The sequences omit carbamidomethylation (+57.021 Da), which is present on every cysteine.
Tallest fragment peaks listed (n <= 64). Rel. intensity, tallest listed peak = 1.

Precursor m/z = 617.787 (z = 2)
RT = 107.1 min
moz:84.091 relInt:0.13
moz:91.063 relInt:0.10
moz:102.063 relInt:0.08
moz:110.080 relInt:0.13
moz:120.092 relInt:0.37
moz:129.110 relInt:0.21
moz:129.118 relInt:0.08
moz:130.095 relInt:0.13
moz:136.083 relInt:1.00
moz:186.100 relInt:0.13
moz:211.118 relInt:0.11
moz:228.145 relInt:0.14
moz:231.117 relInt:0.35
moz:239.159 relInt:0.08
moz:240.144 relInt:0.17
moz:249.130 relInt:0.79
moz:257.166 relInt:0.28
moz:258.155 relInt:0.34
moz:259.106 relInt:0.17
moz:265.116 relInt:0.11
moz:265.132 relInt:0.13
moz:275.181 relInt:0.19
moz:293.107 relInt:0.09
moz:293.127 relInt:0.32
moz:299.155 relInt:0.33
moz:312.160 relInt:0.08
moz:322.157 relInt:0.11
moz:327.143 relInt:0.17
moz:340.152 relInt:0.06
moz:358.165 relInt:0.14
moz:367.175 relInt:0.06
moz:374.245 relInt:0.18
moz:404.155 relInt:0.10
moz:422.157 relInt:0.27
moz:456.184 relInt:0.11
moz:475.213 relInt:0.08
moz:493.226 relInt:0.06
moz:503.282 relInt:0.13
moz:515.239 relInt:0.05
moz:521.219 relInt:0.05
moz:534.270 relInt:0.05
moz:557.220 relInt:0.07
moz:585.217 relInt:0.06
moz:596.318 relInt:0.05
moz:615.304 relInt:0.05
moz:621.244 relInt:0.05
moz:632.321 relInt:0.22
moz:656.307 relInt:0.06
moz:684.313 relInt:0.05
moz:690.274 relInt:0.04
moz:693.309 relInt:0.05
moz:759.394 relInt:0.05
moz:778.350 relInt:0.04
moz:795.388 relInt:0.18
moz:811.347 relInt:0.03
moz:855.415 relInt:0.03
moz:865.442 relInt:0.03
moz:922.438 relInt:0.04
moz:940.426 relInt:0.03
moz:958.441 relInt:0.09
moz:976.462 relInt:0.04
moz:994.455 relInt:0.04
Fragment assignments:
y3 +VQK 374.245
y4 +E 503.282
y5 +E 632.321
y6 +Y 795.388
y7 +Y 958.441
y5-17 615.304
y6-17 778.350
y7-18 940.426
b2-18 259.106
Match: EFYYEEVQK 90%
PTMs: none
Theoretical neutral mass: 1233.5554 Da
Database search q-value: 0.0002
Order not fixed by the main ion series: E1-F2, V7-K9

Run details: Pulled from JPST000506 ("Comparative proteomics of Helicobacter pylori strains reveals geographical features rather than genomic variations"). Protease used: trypsin.